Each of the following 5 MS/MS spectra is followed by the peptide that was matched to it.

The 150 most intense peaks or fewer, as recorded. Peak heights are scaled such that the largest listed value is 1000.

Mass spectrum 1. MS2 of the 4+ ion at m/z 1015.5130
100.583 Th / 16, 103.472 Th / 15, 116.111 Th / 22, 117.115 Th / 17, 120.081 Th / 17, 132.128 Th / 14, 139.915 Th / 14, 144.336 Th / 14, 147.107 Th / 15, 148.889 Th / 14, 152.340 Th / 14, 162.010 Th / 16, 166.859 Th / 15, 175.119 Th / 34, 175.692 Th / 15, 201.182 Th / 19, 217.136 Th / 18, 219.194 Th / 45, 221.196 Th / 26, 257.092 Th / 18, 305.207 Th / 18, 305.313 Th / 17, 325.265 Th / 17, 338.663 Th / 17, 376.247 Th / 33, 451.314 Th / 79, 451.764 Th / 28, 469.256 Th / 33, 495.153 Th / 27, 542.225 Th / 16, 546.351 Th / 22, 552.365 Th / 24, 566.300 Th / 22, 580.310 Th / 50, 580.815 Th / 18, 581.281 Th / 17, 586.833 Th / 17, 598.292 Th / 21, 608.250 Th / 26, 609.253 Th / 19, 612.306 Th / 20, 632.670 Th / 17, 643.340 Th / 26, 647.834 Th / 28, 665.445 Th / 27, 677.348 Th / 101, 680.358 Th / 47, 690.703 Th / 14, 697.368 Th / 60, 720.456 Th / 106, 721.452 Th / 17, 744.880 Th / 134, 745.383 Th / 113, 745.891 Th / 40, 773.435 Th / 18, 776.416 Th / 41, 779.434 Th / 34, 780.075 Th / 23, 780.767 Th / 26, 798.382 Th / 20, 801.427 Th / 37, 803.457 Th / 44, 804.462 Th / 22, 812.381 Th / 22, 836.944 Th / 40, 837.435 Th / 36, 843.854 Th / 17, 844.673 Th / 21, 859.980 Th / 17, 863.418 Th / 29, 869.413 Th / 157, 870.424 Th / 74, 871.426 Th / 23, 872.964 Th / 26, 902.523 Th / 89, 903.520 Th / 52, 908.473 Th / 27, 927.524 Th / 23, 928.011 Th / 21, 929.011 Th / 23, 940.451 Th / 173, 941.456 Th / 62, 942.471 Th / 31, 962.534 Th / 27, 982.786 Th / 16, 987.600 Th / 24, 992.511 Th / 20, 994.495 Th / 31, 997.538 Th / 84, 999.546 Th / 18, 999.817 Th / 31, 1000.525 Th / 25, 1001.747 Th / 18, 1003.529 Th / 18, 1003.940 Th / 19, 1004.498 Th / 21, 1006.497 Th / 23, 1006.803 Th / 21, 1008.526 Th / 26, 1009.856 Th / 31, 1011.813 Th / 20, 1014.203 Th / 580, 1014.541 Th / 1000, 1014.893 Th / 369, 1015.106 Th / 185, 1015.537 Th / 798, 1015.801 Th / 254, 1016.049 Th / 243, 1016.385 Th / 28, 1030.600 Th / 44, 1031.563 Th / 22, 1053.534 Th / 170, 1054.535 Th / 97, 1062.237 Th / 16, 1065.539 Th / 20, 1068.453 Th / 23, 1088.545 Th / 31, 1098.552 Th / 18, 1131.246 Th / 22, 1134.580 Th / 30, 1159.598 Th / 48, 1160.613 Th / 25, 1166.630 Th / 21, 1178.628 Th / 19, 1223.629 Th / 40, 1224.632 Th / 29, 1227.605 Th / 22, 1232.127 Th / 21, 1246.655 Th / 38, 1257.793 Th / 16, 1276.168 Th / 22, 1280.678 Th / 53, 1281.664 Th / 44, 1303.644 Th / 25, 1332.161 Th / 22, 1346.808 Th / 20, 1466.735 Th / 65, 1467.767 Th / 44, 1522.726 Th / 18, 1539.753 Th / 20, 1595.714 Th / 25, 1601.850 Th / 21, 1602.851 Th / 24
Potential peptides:
#1 (itraq8)-AAVQEVQESGQGLAAIMMEALQGEGGIIAGDEEFFR isolated at M+3 | 85%
Peaks accounted for:
* 175.119 = y1 +R
* 469.256 = y3 +FF
* 598.292 = y4 +E
* 869.413 = y16 2+
* 376.247 = b1 +(itraq8)-A
* 546.351 = b3 +AV
* 803.457 = b5 +QE
* 902.523 = b6 +V
* 1030.600 = b7 +Q
* 1246.655 = b9 +ES
* 1601.850 = b13
* 581.281 = y4-NH3
* 116.111 = tag reporter
* 117.115 = tag reporter
* 804.462 = b5 13C
* 903.520 = b6 13C
* 1602.851 = b13 13C

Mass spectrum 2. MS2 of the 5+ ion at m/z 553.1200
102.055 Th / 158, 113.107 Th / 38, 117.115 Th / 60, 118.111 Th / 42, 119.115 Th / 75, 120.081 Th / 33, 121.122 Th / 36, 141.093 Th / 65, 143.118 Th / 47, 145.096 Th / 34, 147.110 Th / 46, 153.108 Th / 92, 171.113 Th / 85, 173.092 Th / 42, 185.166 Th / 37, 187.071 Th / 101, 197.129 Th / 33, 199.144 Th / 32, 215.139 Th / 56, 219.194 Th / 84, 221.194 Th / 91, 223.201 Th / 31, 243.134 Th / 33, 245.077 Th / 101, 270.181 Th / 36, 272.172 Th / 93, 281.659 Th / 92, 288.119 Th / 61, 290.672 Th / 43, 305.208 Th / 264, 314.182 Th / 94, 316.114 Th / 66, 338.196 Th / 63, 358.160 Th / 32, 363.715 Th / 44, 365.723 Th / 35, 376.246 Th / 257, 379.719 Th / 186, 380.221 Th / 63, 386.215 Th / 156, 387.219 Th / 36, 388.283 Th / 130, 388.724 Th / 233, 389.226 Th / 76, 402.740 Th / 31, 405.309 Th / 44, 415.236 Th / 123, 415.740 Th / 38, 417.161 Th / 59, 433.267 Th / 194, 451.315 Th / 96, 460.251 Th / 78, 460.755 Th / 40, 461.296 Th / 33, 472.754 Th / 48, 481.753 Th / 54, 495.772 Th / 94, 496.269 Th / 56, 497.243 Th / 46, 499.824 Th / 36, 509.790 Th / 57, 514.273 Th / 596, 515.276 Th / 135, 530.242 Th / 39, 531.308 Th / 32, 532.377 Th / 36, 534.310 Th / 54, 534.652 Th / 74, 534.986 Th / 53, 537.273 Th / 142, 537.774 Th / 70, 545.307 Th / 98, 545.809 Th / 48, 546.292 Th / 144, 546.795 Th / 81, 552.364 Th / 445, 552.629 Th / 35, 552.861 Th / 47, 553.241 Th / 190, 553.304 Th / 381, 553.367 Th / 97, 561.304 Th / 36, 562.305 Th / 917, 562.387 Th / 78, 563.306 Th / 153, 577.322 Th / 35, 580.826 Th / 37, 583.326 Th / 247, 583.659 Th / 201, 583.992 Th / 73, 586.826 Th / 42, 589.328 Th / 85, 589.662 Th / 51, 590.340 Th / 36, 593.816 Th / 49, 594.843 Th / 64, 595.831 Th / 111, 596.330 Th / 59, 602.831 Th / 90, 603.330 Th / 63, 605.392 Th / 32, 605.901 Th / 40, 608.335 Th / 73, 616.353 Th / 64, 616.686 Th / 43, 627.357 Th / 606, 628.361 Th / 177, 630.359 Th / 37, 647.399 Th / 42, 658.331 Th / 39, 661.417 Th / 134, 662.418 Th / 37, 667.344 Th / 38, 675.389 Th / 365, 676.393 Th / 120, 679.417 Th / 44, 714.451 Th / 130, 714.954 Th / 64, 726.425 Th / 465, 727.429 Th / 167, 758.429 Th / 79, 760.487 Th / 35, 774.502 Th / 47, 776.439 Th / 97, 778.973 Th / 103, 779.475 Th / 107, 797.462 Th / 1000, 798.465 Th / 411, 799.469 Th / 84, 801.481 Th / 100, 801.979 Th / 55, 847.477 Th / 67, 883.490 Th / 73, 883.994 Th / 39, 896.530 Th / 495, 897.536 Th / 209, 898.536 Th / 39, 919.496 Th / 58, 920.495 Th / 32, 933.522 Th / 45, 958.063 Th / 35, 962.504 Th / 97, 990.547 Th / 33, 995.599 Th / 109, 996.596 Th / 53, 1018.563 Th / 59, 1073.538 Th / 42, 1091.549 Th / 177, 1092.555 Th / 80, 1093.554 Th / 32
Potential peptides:
#1 (itraq8)-AGELTADEIEK(itraq8)VVAVIQNPR isolated at M+1 | 99%
Peaks accounted for:
* 272.172 = y2 +PR
* 386.215 = y3 +N
* 514.273 = y4 +Q
* 627.357 = y5 +I
* 314.182 = y5 2+
* 726.425 = y6 +V
* 363.715 = y6 2+
* 797.462 = y7 +A
* 896.530 = y8 +V
* 995.599 = y9 +V
* 714.451 = y10 2+ +K(itraq8)
* 778.973 = y11 2+ +E
* 376.246 = b1 +(itraq8)-A
* 433.267 = b2 +G
* 562.305 = b3 +E
* 675.389 = b4 +L
* 776.439 = b5 +T
* 847.477 = b6 +A
* 962.504 = b7 +D
* 1091.549 = b8 +E
* 883.490 = b11 2+ +IEK(itraq8)
* 497.243 = y4-NH3
* 758.429 = b5-H2O
* 1073.538 = b8-H2O
* 534.310 = a3
* 647.399 = a4
* 143.118 = internal VA-CO
* 145.096 = internal TA-CO
* 171.113 = internal VA
* 173.092 = internal TA
* 187.071 = internal GE
* 197.129 = internal LT-H2O
* 199.144 = internal VV
* 215.139 = internal LT
* 243.134 = internal EL
* 245.077 = internal DE
* 270.181 = internal VVA
* 288.119 = internal TAD
* 316.114 = internal ADE
* 358.160 = internal DEI
* 417.161 = internal TADE
* 532.377 = internal K(itraq8)V
* 661.417 = internal EK(itraq8)V
* 760.487 = internal EK(itraq8)VV
* 774.502 = internal IEK(itraq8)V
* 102.055 = imm(E)
* 113.107 = tag reporter
* 117.115 = tag reporter
* 118.111 = tag reporter
* 119.115 = tag reporter
* 121.122 = tag reporter
* 387.219 = y3 13C
* 515.276 = y4 13C
* 563.306 = b3 13C
* 628.361 = y5 13C
* 662.418 = internal EK(itraq8)V 13C
* 676.393 = b4 13C
* 714.954 = y10 2+ 13C
* 727.429 = y6 13C
* 779.475 = y11 2+ 13C
* 798.465 = y7 13C
* 799.469 = y7 13C2
* 883.994 = b11 2+ 13C
* 897.536 = y8 13C
* 898.536 = y8 13C2
* 996.596 = y9 13C
* 1092.555 = b8 13C
* 1093.554 = b8 13C2

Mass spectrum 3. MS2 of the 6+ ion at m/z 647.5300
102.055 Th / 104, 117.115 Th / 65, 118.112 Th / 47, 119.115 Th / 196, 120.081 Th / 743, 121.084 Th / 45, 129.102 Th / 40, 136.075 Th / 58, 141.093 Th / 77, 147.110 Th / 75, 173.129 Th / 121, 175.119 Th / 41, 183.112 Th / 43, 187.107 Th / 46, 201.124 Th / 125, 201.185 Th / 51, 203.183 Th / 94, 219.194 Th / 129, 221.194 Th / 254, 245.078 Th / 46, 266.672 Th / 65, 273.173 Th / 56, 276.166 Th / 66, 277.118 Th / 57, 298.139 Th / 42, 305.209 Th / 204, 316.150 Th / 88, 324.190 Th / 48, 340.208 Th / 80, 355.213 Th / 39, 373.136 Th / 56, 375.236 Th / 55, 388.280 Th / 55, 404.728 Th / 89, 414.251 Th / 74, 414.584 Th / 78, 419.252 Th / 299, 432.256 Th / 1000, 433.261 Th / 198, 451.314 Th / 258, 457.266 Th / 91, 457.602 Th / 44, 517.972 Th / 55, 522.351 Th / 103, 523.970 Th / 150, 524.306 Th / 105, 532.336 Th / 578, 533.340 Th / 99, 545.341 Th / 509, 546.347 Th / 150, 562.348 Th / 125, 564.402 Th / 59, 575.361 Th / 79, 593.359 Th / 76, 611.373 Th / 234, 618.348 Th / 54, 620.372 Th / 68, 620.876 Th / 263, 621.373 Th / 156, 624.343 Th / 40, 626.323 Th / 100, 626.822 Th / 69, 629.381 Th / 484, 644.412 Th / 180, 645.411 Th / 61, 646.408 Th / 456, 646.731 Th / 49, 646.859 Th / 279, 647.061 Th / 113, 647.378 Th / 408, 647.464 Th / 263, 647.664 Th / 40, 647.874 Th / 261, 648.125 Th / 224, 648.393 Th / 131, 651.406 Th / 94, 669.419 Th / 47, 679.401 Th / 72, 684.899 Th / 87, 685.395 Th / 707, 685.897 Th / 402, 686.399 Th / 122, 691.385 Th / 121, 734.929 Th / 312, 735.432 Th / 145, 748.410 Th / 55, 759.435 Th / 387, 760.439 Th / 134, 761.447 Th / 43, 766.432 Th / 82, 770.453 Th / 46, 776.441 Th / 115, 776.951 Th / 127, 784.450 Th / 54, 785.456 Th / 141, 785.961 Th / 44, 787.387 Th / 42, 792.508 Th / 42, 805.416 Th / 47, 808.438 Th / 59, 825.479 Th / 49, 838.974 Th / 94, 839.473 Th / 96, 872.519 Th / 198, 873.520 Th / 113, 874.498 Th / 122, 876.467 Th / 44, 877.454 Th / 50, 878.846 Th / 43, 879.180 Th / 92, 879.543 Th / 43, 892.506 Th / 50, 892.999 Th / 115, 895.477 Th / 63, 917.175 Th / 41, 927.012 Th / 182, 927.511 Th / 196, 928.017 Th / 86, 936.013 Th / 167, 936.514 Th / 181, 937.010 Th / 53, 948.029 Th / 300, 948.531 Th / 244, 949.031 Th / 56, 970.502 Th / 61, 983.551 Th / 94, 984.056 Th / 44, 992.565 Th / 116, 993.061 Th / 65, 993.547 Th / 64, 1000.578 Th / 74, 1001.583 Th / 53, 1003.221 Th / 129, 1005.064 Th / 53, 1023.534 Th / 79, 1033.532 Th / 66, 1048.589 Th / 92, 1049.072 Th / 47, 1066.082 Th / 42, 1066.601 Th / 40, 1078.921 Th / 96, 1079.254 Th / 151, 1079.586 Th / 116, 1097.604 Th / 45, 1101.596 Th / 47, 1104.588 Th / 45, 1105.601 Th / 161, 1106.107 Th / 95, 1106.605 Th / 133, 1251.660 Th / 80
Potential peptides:
#1 (itraq8)-NLFEK(itraq8)EVTVDSIFAK(itraq8)DEQIDVLGVTR isolated at M+2 | 99%
Peaks accounted for:
* 175.119 = y1 +R
* 276.166 = y2 +T
* 375.236 = y3 +V
* 432.256 = y4 +G
* 545.341 = y5 +L
* 273.173 = y5 2+
* 644.412 = y6 +V
* 759.435 = y7 +D
* 872.519 = y8 +I
* 1000.578 = y9 +Q
* 838.974 = y12 2+ +K(itraq8)DE
* 874.498 = y13 2+ +A
* 948.029 = y14 2+ +F
* 1105.601 = y17 2+ +DSI
* 419.252 = b1 +(itraq8)-N
* 532.336 = b2 +L
* 679.401 = b3 +F
* 808.438 = b4 +E
* 620.876 = b5 2+ +K(itraq8)
* 685.395 = b6 2+ +E
* 734.929 = b7 2+ +V
* 785.456 = b8 2+ +T
* 892.506 = b10 2+ +VD
* 936.013 = b11 2+ +S
* 992.565 = b12 2+ +I
* 1066.082 = b13 2+ +F
* 1101.596 = b14 2+ +A
* 878.846 = b15 3+ +K(itraq8)
* 917.175 = b16 3+ +D
* 1078.921 = b20 3+
* 414.251 = y4-H2O
* 983.551 = y9-NH3
* 776.441 = b8-H2O 2+
* 776.951 = b8-NH3 2+
* 927.012 = b11-H2O 2+
* 651.406 = a3
* 173.129 = internal VT-CO
* 183.112 = internal VT-H2O
* 201.124 = internal VT
* 245.078 = internal DE
* 277.118 = internal FE
* 298.139 = internal TVD-H2O
* 316.150 = internal TVD
* 373.136 = internal DEQ
* 562.348 = internal EK(itraq8)
* 748.410 = internal AK(itraq8)DE
* 102.055 = imm(E)
* 305.209 = whole tag
* 117.115 = tag reporter
* 118.112 = tag reporter
* 119.115 = tag reporter
* 433.261 = y4 13C
* 533.340 = b2 13C
* 546.347 = y5 13C
* 621.373 = b5 2+ 13C
* 645.411 = y6 13C
* 685.897 = b6 2+ 13C
* 686.399 = b6 2+ 13C2
* 735.432 = b7 2+ 13C
* 760.439 = y7 13C
* 761.447 = y7 13C2
* 785.961 = b8 2+ 13C
* 839.473 = y12 2+ 13C
* 873.520 = y8 13C
* 879.180 = b15 3+ 13C
* 927.511 = b11-H2O 2+ 13C
* 928.017 = b11-H2O 2+ 13C2
* 936.514 = b11 2+ 13C
* 937.010 = b11 2+ 13C2
* 948.531 = y14 2+ 13C
* 949.031 = y14 2+ 13C2
* 993.061 = b12 2+ 13C
* 1001.583 = y9 13C
* 1079.254 = b20 3+ 13C
* 1079.586 = b20 3+ 13C2
* 1106.107 = y17 2+ 13C
* 1106.605 = y17 2+ 13C2

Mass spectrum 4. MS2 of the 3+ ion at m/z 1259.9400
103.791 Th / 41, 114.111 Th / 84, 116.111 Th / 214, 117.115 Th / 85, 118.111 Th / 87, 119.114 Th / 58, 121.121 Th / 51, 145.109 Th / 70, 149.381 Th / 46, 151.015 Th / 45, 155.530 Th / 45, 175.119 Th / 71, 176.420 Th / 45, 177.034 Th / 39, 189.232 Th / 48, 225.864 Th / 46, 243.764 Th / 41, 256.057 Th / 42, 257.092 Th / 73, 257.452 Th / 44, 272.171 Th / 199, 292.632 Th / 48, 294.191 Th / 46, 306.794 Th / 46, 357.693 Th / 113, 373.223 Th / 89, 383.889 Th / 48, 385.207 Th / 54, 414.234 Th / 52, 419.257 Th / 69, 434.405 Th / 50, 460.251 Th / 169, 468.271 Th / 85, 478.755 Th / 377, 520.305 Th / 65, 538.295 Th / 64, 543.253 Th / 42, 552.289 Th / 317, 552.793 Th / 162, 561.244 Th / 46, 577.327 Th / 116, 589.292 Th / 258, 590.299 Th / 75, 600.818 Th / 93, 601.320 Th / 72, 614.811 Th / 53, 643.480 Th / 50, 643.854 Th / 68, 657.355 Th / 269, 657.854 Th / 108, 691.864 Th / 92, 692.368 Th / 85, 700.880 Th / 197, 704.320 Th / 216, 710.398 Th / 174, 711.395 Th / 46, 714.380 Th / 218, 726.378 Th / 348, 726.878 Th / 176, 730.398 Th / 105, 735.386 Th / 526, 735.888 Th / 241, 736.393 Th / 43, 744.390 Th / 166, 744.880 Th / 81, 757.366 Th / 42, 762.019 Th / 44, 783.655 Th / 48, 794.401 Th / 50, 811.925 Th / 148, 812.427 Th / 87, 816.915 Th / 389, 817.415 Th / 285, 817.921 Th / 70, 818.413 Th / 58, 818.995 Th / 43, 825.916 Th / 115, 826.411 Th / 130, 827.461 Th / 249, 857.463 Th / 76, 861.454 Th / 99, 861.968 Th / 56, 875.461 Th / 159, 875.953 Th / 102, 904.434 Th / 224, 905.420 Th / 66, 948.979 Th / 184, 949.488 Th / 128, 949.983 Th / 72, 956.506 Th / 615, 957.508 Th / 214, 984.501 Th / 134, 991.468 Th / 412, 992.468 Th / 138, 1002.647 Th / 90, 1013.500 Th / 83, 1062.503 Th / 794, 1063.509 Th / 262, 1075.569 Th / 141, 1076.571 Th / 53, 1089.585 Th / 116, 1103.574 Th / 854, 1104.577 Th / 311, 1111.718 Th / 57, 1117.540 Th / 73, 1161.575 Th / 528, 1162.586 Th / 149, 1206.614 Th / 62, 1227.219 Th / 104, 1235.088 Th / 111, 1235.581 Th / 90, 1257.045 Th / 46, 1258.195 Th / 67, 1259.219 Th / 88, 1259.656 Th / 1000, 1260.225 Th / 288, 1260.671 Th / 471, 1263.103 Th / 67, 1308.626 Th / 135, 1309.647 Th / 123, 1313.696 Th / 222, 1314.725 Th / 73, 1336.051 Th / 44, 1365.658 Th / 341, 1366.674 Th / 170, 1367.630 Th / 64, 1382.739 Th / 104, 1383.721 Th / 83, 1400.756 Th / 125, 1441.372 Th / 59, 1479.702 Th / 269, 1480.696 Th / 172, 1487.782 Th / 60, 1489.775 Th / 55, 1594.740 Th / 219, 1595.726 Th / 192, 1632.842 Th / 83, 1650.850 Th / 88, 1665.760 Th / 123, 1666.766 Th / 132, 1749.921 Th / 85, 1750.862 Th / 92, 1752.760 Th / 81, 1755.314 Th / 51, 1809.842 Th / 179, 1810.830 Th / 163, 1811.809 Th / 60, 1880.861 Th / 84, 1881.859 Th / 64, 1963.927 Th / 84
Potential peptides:
#1 (itraq8)-NTGHLEFPLSSYVM(ox)AGSADNGFVASSIDESTPR isolated at M+1 | 99%
Peaks accounted for:
* 175.119 = y1 +R
* 272.171 = y2 +P
* 373.223 = y3 +T
* 460.251 = y4 +S
* 589.292 = y5 +E
* 704.320 = y6 +D
* 904.434 = y8 +SI
* 991.468 = y9 +S
* 1062.503 = y10 +A
* 1161.575 = y11 +V
* 1308.626 = y12 +F
* 1365.658 = y13 +G
* 1479.702 = y14 +N
* 1594.740 = y15 +D
* 1665.760 = y16 +A
* 1809.842 = y18 +GS
* 905.420 = y18 2+
* 1880.861 = y19 +A
* 419.257 = b1 +(itraq8)-N
* 520.305 = b2 +T
* 577.327 = b3 +G
* 714.380 = b4 +H
* 357.693 = b4 2+
* 827.461 = b5 +L
* 414.234 = b5 2+
* 956.506 = b6 +E
* 478.755 = b6 2+
* 1103.574 = b7 +F
* 552.289 = b7 2+
* 600.818 = b8 2+ +P
* 1313.696 = b9 +L
* 657.355 = b9 2+
* 1400.756 = b10 +S
* 700.880 = b10 2+
* 1487.782 = b11 +S
* 744.390 = b11 2+
* 1650.850 = b12 +Y
* 825.916 = b12 2+
* 1749.921 = b13 +V
* 875.461 = b13 2+
* 948.979 = b14 2+ +M(ox)
* 984.501 = b15 2+ +A
* 1235.088 = b21 2+
* 1382.739 = b10-H2O
* 1383.721 = b10-NH3
* 691.864 = b10-H2O 2+
* 735.386 = b11-H2O 2+
* 1632.842 = b12-H2O
* 816.915 = b12-H2O 2+
* 385.207 = internal PLSS
* 114.111 = tag reporter
* 116.111 = tag reporter
* 117.115 = tag reporter
* 118.111 = tag reporter
* 119.114 = tag reporter
* 121.121 = tag reporter
* 552.793 = b7 2+ 13C
* 590.299 = y5 13C
* 601.320 = b8 2+ 13C
* 657.854 = b9 2+ 13C
* 692.368 = b10-H2O 2+ 13C
* 735.888 = b11-H2O 2+ 13C
* 736.393 = b11-H2O 2+ 13C2
* 817.415 = b12-H2O 2+ 13C
* 817.921 = b12-H2O 2+ 13C2
* 826.411 = b12 2+ 13C
* 949.488 = b14 2+ 13C
* 949.983 = b14 2+ 13C2
* 957.508 = b6 13C
* 992.468 = y9 13C
* 1063.509 = y10 13C
* 1104.577 = b7 13C
* 1162.586 = y11 13C
* 1235.581 = b21 2+ 13C
* 1480.696 = y14 13C
* 1666.766 = y16 13C
* 1810.830 = y18 13C
* 1881.859 = y19 13C

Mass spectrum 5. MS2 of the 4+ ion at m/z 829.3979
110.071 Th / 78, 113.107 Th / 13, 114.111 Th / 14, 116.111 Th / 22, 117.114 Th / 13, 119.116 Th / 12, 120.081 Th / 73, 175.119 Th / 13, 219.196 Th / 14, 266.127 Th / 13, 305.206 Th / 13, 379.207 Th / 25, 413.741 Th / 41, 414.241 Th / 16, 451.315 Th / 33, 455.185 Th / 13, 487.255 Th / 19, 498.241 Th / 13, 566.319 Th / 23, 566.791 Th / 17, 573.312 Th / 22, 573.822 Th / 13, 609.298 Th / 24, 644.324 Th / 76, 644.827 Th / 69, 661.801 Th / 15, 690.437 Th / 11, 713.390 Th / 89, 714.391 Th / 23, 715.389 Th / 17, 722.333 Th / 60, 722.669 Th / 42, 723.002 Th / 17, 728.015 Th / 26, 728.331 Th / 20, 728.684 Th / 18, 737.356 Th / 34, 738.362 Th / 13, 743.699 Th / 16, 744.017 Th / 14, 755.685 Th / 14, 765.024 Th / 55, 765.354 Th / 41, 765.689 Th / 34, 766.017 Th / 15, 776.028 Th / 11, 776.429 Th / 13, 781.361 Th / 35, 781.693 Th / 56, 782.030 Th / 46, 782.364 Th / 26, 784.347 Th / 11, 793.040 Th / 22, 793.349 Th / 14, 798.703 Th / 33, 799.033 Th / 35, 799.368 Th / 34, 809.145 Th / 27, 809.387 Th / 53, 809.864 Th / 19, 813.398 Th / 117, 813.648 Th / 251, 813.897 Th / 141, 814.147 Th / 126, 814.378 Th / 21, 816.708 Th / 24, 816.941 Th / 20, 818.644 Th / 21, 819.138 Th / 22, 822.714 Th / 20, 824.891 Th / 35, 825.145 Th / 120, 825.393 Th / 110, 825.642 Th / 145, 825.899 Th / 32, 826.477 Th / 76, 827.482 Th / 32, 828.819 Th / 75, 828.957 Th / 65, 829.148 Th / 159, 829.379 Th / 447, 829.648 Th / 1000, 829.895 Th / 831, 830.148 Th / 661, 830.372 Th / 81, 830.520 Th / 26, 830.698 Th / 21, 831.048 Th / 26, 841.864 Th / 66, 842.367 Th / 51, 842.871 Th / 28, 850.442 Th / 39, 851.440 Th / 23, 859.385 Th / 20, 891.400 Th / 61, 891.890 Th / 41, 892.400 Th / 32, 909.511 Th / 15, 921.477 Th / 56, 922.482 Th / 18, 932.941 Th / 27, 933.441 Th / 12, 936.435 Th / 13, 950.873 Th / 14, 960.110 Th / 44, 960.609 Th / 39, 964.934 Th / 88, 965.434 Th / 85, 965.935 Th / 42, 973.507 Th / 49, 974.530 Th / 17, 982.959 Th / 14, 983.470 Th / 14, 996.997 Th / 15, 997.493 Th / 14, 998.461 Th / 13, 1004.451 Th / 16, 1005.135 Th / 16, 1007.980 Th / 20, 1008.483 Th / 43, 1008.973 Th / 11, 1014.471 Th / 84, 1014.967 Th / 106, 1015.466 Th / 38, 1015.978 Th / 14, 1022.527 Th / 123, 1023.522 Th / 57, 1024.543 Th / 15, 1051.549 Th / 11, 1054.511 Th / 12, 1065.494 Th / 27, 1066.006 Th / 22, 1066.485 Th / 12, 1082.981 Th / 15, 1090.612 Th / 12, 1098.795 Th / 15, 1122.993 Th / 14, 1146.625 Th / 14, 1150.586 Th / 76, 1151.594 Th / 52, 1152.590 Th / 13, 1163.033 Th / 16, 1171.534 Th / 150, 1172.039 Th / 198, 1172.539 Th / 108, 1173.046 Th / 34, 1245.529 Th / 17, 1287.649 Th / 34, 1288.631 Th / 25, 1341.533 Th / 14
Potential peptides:
#1 (itraq8)-GFGFIM(ox)PDDGSTDVFVHQTAIQTEGFR, carrying a sodium ion in place of a proton (+21.982 Da) at an undetermined site | 90%
Peaks accounted for:
* 175.119 = y1 +R
* 379.207 = y3 +GF
* 609.298 = y5 +TE
* 737.356 = y6 +Q
* 850.442 = y7 +I
* 921.477 = y8 +A
* 1022.527 = y9 +T
* 1150.586 = y10 +Q
* 1287.649 = y11 +H
* 644.324 = y11 2+
* 816.941 = y14 2+ +VFV
* 996.997 = y18 2+
* 1065.494 = y19 2+ +D(na)
* 1122.993 = y20 2+ +D
* 1171.534 = y21 2+ +P
* 781.361 = y21 3+
* 566.319 = b3 +(itraq8)-GFG
* 713.390 = b4 +F
* 826.477 = b5 +I
* 973.507 = b6 +M(ox)
* 1082.981 = b17 2+
* 566.791 = y10-H2O 2+
* 1163.033 = y21-NH3 2+
* 909.511 = b6-CH4SO
* 813.398 = parent-CH4SO 4+
* 824.891 = parent-H2O 4+
* 825.145 = parent-NH3 4+
* 110.071 = imm(H)
* 113.107 = tag reporter
* 114.111 = tag reporter
* 116.111 = tag reporter
* 117.114 = tag reporter
* 119.116 = tag reporter
* 644.827 = y11 2+ 13C
* 714.391 = b4 13C
* 715.389 = b4 13C2
* 738.362 = y6 13C
* 781.693 = y21 3+ 13C
* 782.030 = y21 3+ 13C2
* 782.364 = y21 3+ 13C3
* 813.648 = parent-CH4SO 4+ 13C
* 813.897 = parent-CH4SO 4+ 13C2
* 814.147 = parent-CH4SO 4+ 13C3
* 825.393 = parent-NH3 4+ 13C
* 825.642 = parent-NH3 4+ 13C2
* 825.899 = parent-NH3 4+ 13C3
* 827.482 = b5 13C
* 851.440 = y7 13C
* 922.482 = y8 13C
* 997.493 = y18 2+ 13C
* 1023.522 = y9 13C
* 1151.594 = y10 13C
* 1152.590 = y10 13C2
* 1172.039 = y21 2+ 13C
* 1172.539 = y21 2+ 13C2
* 1173.046 = y21 2+ 13C3

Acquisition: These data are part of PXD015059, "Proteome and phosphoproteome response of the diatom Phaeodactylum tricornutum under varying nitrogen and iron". The sample material stems from Phaeodactylum tricornutum. The diatom Phaeodactylum tricornutum was grown under varying iron levels over a diel cycle, or under short-term nitrogen changes with different nitrogen sources. The proteome and phosphoproteome were profiled with iTRAQ labelling to find phosphorylation changes tied to nutrient status. Proteins were subjected to digestion with trypsin. Instrument | LTQ Orbitrap Velos.